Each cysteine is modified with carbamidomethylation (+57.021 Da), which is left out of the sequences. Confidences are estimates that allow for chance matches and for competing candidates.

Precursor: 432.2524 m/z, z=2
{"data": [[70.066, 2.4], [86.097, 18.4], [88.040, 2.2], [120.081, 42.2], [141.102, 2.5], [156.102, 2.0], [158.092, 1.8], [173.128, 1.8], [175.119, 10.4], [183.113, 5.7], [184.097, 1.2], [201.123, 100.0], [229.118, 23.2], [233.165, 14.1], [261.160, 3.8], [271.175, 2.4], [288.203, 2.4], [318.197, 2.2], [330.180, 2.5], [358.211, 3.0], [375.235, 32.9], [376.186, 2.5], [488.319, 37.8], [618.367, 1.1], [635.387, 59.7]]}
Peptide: DLFISIR
P(correct): 0.99
Elemental formula: C40H66N10O11
Monoisotopic mass: 862.4913 Da
Mass error: -1.2 ppm
Matched intensity: 95%
Cleavages seen: 5 of 6
Protein: TonB-dependent receptor (F7D13_10790, A0ABX6EMH0)
Location: 107-113
Fragment assignments: 86.097 [imm. L/I] | 88.040 [a1] | 120.081 [imm. F] | 158.092 [y1-NH3] | 175.119 [y1] | 201.123 [a2] | 229.118 [b2] | 233.165 [int. LF-CO] | 261.160 [int. LF] | 271.175 [y2-NH3] | 288.203 [y2] | 318.197 [y5 2+] | 358.211 [y3-NH3] | 375.235 [y3] | 376.186 [b3] | 488.319 [y4] | 635.387 [y5]

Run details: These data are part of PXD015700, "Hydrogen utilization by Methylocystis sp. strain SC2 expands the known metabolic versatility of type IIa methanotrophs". The material is from Methylocystis hydrogenophila. Proteins were digested with trypsin. The data come from Q Exactive.